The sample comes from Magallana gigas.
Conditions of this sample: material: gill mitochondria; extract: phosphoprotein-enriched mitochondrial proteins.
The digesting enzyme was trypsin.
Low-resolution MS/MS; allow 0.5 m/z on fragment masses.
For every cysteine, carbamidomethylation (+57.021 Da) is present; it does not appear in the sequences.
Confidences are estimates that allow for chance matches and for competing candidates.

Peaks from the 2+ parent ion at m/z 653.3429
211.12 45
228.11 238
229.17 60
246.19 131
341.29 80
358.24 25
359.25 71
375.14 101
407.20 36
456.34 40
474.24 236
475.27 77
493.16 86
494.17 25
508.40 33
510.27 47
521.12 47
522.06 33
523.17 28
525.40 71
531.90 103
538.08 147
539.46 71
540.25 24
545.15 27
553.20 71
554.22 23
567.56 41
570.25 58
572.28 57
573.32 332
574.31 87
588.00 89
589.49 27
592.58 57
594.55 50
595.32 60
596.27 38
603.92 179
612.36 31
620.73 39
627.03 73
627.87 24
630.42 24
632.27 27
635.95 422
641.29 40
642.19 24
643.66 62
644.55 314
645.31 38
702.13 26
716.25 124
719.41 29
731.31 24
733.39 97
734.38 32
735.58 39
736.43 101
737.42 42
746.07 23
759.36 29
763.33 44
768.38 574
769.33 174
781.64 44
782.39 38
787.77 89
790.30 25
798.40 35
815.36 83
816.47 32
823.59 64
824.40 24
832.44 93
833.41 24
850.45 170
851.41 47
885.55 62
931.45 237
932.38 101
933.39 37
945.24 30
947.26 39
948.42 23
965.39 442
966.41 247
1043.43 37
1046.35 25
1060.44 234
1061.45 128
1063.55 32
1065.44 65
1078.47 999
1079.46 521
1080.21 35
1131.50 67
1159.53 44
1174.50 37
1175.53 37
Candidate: VQIDNYVDLAR (prob. 99%)
Mods: none; Chemical formula: C57H92N16O19; Precursor error: -0.9 ppm; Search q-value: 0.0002
Interpreted peaks:
  1078.47 y9
  1079.46 y9 M+1
  965.39 y8
  573.32 y5
  644.55 prec-H2O 2+
  966.41 y8 M+1
  228.11 b2
  474.24 y4
  1060.44 b9
  603.92 y10 2+
  850.45 y7
  246.19 y2
  1061.45 b9 M+1
  716.25 b6-NH3
  736.43 y6
  733.39 b6
  832.44 b7
  574.31 y5 M+1
  815.36 b7-NH3
  475.27 y4 M+1
  359.25 y3
  553.20 b5-NH3
  1131.50 b10
  570.25 b5
  851.41 y7 M+1
  211.12 b2-NH3
  737.42 y6 M+1
  1043.43 b9-NH3
  816.47 b7-NH3 M+1
  734.38 b6 M+1
  554.22 b5-NH3 M+1